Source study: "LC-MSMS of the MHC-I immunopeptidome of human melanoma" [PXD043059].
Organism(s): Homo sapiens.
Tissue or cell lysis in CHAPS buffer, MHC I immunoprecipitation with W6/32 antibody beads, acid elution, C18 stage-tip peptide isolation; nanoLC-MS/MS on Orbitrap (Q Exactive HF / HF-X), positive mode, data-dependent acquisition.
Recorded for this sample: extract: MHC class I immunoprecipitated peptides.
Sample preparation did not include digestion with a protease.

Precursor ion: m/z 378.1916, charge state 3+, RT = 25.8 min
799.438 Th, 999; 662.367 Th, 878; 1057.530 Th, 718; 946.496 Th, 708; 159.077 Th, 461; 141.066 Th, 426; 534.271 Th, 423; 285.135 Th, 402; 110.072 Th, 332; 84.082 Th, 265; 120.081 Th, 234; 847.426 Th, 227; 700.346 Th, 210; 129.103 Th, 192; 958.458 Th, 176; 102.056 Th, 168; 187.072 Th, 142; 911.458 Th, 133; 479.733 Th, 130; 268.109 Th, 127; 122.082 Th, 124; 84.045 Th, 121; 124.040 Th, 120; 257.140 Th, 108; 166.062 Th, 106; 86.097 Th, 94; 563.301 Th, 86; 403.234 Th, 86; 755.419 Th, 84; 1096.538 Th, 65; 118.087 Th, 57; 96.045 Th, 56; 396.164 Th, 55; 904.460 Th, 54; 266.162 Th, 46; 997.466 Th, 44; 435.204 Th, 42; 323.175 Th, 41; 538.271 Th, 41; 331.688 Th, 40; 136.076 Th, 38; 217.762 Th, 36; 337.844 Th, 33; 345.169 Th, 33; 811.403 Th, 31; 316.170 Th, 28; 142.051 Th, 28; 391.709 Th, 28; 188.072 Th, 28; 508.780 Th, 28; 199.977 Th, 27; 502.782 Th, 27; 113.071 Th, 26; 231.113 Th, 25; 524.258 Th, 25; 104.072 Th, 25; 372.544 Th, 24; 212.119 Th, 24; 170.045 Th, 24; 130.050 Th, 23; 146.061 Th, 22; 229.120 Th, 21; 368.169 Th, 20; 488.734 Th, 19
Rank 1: GEFHKMREV (confidence 0.99)
Mods: none
Molecular formula: C49H77N15O14S
Explained intensity: 57%
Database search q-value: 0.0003
From protein: 1-phosphatidylinositol 3-phosphate 5-kinase (PIKFYVE, Q9Y2I7)
Protein positions: 1828-1836
Species: Homo sapiens
Observed mass: 1131.553 Da
Assignments:
84.045,imm E-H2O
84.082,imm K-NH3
102.056,imm E
110.072,imm H
118.087,y1
120.081,imm F
159.077,a2
187.072,b2
229.120,y2-H2O
257.140,FH-CO internal
266.162,HK internal
285.135,FH internal
316.170,y7^3
323.175,y5-NH3^2
331.688,y5^2
391.709,y6-NH3^2
403.234,y3
534.271,y4
538.271,y8^2
662.367,y5
946.496,y7
997.466,b8-H2O
1057.530,y8-H2O